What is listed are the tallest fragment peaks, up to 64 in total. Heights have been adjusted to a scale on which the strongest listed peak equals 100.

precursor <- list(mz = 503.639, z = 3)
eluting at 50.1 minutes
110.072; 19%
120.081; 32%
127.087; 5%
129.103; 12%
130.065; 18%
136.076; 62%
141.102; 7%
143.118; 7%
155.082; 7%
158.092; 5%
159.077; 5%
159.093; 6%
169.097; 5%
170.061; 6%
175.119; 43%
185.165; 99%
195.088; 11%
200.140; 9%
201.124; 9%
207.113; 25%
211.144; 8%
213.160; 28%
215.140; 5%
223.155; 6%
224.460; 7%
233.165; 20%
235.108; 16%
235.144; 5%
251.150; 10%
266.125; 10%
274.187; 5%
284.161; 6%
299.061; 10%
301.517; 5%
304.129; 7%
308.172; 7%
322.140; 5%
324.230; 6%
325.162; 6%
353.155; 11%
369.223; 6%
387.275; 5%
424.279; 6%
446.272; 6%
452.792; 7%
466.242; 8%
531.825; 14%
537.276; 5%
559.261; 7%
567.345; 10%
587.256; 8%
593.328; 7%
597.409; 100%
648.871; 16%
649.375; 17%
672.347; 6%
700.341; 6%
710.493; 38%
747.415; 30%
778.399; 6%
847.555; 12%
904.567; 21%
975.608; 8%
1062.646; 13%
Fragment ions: 110.072 = imm. H | 136.076 = imm. Y | 158.092 = y1-NH3 | 159.077 = int(AS) | 175.119 = y1 | 185.165 = a2 | 195.088 = int(GH) | 207.113 = int(YA-CO) | 211.144 = int(LP) | 213.160 = b2 | 223.155 = int(HL-CO) | 235.108 = int(YA) | 251.150 = int(HL) | 266.125 = int(AGH) | 274.187 = y2 | 304.129 = int(YAS-H2O) | 308.172 = int(GHL) | 322.140 = int(YAS) | 324.230 = int(LPI) | 353.155 = int(SAGH) | 387.275 = y3 | 424.279 = y7²⁺ | 452.792 = y8²⁺ | 531.825 = y10²⁺ | 567.345 = y11²⁺ | 597.409 = y5 | 648.871 = y12²⁺ | 649.375 = y12²⁺+i | 710.493 = y6 | 847.555 = y7 | 904.567 = y8 | 975.608 = y9 | 1062.646 = y10
Assignment: LVYASAGHLPILVR
Estimated confidence: confident
Theoretical neutral mass: 1507.8875 Da; Intensity explained: 70%; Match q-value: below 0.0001; Organism: Streptomyces peucetius; Observed mass: 1507.895 Da

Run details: Organism: Streptomyces peucetius subsp. caesius. Enzyme: trypsin. Fragmentation was carried out by HCD, with Q Exactive HF as the instrument.